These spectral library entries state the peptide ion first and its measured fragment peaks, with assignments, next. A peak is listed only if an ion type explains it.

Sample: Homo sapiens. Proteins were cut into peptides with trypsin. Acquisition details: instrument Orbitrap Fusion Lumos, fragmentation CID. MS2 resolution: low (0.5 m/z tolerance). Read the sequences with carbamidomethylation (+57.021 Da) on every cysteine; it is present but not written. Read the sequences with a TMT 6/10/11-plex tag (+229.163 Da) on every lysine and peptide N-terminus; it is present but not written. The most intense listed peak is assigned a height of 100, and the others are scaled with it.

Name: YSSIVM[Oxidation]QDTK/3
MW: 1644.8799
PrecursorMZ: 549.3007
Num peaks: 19
376.3 44 y1
377.2 13 y1 M+1
425.4 51 y5-H2O^2+
434.3 42 y5^2+
463.5 100 b6^2+
477.3 45 y2
527.7 54 b7^2+
531.4 38 y7-H2O^2+
540.3 84 y7^2+
543.3 59 precursor-H2O^3+
585.3 22 b8^2+
592.4 31 y3
635.7 38 b9^2+
680.4 45 b4
720.4 19 y4
721.3 10 y4 M+1
779.4 57 b5
780.4 13 b5 M+1
926.5 23 b6
Assignment confidence: 0.99

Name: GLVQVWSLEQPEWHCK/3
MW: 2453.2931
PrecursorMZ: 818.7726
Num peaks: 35
337.2 13 y3^2+
376.3 22 y1
400.2 8 b2
430.4 23 y4^2+
499.3 16 b3
536.3 51 y2
537.3 14 y2 M+1
543.5 86 y6^2+
548.0 12 b8-H2O^2+
627.4 33 b4
628.4 14 b4 M+1
673.4 57 y3
674.3 15 y3 M+1
726.4 56 b5
727.4 26 b5 M+1
798.4 15 b12^2+
859.4 21 y4
860.4 11 y4 M+1
912.5 32 b6
960.4 20 b14^2+
981.6 17 b7-H2O
988.4 6 y5
999.5 18 b7
1028.5 7 y14^2+
1040.3 12 b15^2+
1085.5 100 y6
1086.5 78 y6 M+1
1094.6 13 b8-H2O
1112.6 10 b8
1196.5 10 y7-NH3
1213.5 8 y7
1241.6 34 b9
1342.6 10 y8
1343.6 7 y8 M+1
1369.7 33 b10
Assignment confidence: 0.99

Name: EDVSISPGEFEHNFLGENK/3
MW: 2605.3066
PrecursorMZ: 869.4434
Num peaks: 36
376.3 33 y1
474.2 23 b2
490.3 37 y2
573.3 14 b3
594.5 26 y8^2+
619.4 20 y3
660.3 17 b4
676.4 91 y4
677.3 11 y4 M+1
732.4 9 y10^2+
755.4 9 b5-H2O
773.4 36 b5
778.8 44 b12^2+
789.5 61 y5
836.0 100 b13^2+
842.5 30 b6-H2O
860.5 66 b6
900.6 12 b14-H2O^2+
909.5 84 b14^2+
917.4 22 y14^2+
919.5 11 y6-NH3
936.6 74 y6
937.5 39 y6 M+1
965.9 64 b15^2+
994.4 15 b16^2+
1017.5 14 y16^2+
1050.6 64 y7
1051.6 21 y7 M+1
1059.0 30 b17^2+
1067.2 40 y17^2+
1124.6 9 y18^2+
1143.5 32 b9
1187.6 18 y8
1290.6 13 b10
1419.6 56 b11
1420.7 10 b11 M+1
Assignment confidence: 0.99

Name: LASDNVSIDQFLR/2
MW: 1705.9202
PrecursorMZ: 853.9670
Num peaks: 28
315.2 10 a1
343.3 19 b1
414.2 13 b2
501.4 11 b3
545.4 8 y4-H2O
546.3 14 y9^2+ or y4-NH3
563.3 100 y4
616.3 71 b4
678.3 5 y5
730.4 13 b5
801.5 8 a6
811.3 7 b6-H2O
829.5 22 b6
878.4 15 y7
898.5 5 b7-H2O
899.5 8 b7-NH3
916.5 9 b7
1011.5 6 b8-H2O
1012.6 8 b8-NH3
1029.5 9 b8
1030.5 7 b8 M+1
1074.5 5 y9-NH3
1091.5 43 y9
1144.6 65 b9
1206.6 5 y10
1293.6 10 y11
1364.7 12 y12
1532.7 6 b12
Assignment confidence: 0.99